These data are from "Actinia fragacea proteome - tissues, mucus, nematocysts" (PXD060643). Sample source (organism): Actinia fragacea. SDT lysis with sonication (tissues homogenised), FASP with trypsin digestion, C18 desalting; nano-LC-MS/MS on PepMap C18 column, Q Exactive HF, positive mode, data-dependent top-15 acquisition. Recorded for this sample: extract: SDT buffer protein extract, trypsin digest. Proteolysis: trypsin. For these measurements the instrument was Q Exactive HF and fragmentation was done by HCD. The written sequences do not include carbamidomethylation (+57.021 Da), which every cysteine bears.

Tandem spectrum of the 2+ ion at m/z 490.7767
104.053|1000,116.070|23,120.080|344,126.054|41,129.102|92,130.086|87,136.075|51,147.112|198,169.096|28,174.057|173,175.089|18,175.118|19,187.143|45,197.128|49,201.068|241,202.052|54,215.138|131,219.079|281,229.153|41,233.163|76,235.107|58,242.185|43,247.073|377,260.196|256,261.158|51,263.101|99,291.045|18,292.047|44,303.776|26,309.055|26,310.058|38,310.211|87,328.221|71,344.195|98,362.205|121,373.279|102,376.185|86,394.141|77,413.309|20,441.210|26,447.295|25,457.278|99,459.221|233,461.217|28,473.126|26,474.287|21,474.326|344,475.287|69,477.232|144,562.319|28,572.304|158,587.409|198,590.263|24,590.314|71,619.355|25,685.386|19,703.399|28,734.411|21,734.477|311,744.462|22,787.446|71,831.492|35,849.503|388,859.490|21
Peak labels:
* 147.112 = y1
* 260.196 = y2
* 373.279 = y3
* 474.326 = y4
* 587.409 = y5
* 734.477 = y6
* 849.503 = y7
* 247.073 = b2
* 394.141 = b3
* 129.102 = y1-H2O
* 130.086 = y1-NH3
* 242.185 = y2-H2O
* 229.153 = y4-NH3²⁺
* 831.492 = y7-H2O
* 590.263 = b5-H2O
* 219.079 = a2
* 187.143 = int(IT-CO)
* 197.128 = int(IT-H2O)
* 215.138 = int(IT)
* 233.163 = int(FI-CO)
* 235.107 = int(DF-CO)
* 261.158 = int(FI)
* 263.101 = int(DF)
* 310.211 = int(ITL-H2O)
* 328.221 = int(ITL)
* 344.195 = int(FIT-H2O)
* 362.205 = int(FIT)
* 376.185 = int(DFI)
* 475.287 = int(FITL)
* 477.232 = int(DFIT)
* 104.053 = imm(M)
* 120.080 = imm(F)
Suggested sequence: MDFITLLK
Reliability: 0.99
Could also be: none
Modified residues: none | Precursor mass error: -2.4 ppm | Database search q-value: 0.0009 | Protein: Uncharacterized protein LOC116288165 isoform X1 (LOC116288165, A0A6P8HDY0) | Position in protein: 108-115 | Observed mass: 979.539 Da | Cleavage: one end was not made by the enzyme